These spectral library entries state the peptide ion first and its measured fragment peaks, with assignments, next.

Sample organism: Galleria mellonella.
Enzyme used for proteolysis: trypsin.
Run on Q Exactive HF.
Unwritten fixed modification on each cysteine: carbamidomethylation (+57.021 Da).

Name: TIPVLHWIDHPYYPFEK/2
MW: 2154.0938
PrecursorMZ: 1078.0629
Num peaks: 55
201.124 9
201.742 5
202.083 6
204.087 10
215.140 15 b2
217.134 11 internal PF-CO
223.107 5
223.157 6
245.129 8 internal PF
258.145 11 y2-H2O
262.122 6
276.157 15 y2
310.214 21 internal IPV
324.149 9 internal HW
370.416 6
374.172 22 internal PFE
378.214 7
419.277 10
423.228 10 y3
447.274 19 internal PVLH
506.339 11 b5-H2O
520.279 100 y4
556.599 8
633.342 9
683.338 16 y5
684.349 9
689.313 7
711.855 14
816.401 11 y12^2
816.881 9
847.468 9 b7
861.456 23
862.475 11
873.433 11
898.434 8
943.460 42 y7
944.450 26
970.524 12
970.989 34 y15^2
971.497 51 y15^2 13C
998.530 15
999.520 10
1027.539 8 y16^2
1075.581 10 b9
1080.521 23 y8
1195.557 9 y9
1213.658 10
1300.628 8
1308.626 17 y10
1330.704 9
1421.706 24
1494.709 27 y11
1631.771 23 y12
1941.990 10
2115.796 11
Estimated confidence: high, 99%